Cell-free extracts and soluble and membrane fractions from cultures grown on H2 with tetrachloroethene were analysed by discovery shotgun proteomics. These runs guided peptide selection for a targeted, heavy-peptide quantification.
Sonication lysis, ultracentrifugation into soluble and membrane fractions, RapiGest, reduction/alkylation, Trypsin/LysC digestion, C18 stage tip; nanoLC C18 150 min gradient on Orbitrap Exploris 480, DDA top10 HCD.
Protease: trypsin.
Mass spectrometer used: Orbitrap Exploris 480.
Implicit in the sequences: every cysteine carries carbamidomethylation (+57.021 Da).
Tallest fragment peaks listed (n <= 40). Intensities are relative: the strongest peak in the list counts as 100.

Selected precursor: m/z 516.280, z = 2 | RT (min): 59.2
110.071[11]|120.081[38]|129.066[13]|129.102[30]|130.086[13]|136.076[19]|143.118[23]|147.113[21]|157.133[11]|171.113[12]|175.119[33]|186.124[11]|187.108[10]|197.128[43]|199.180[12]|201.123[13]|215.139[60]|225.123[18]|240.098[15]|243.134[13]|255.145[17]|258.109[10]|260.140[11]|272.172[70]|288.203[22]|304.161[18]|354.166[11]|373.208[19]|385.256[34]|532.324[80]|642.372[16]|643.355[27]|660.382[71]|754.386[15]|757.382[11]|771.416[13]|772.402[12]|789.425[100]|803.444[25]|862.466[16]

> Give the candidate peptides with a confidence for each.
ELEQFLPR
P(correct): 99%
Other possibilities: -

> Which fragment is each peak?
imm. F at 120.081; y1 at 175.119; a2 at 215.139; b2-18 at 225.123; EQ-18 internal at 240.098; b2 at 243.134; y2-17 at 255.145; EQ internal at 258.109; y2 at 272.172; b3-18 at 354.166; y3 at 385.256; y4 at 532.324; y5-17 at 643.355; y5 at 660.382; y6-18 at 771.416; y6-17 at 772.402; y6 at 789.425